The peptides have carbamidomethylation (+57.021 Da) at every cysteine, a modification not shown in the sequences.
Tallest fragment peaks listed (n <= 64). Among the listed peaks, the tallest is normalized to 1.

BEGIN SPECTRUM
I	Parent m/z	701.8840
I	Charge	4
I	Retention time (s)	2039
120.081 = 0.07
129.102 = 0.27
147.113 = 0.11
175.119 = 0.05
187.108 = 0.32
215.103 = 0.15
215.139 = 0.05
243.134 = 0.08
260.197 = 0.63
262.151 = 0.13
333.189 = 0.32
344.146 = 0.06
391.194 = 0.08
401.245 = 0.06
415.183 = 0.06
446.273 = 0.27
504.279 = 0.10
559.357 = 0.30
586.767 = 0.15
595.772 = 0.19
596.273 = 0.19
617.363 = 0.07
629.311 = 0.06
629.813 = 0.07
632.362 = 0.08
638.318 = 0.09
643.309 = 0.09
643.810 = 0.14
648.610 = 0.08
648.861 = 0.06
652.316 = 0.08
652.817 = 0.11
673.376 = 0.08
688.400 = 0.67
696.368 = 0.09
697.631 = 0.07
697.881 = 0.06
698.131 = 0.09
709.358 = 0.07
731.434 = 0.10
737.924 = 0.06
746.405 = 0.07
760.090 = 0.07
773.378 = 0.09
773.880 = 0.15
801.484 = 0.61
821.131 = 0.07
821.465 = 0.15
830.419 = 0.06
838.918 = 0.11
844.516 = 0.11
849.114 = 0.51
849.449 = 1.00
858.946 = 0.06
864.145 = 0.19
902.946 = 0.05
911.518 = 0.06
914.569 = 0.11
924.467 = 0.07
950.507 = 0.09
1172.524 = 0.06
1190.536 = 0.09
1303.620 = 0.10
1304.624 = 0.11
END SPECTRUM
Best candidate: DVEALKQEASFLKEQMILVKEDIK (confidence 90%)
Formula: C125H210N30O40S
Mass error: +1.0 ppm
Species: Homo sapiens
Precursor neutral mass: 2803.507 Da
Order taken from the database: D1-V2, L5-K13, E14-Q15, K20-D22
What each peak is:
120.081  imm F
129.102  y1-H2O
147.113  y1
187.108  a2
215.103  b2
260.197  y2
344.146  b3
415.183  b4
632.362  y5
673.376  y11++
697.631  prec-NH3++++
697.881  prec-NH3++++ isotope
698.131  prec-NH3++++ 2nd isotope
731.434  y6
821.131  y21+++
821.465  y21+++ isotope
844.516  y7
849.114  b22+++
849.449  b22+++ isotope
858.946  b15++
864.145  y22+++
924.467  b16++

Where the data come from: Derived from Homo sapiens. The sample: clinical group: histologically normal; time: fetal; material: ovary; extract: basic reversed-phase peptide fractionation; method: basic reversed-phase fractionation, LTQ Orbitrap Velos; fraction: 20. The sample was digested using trypsin. MS2 fragmentation method: HCD.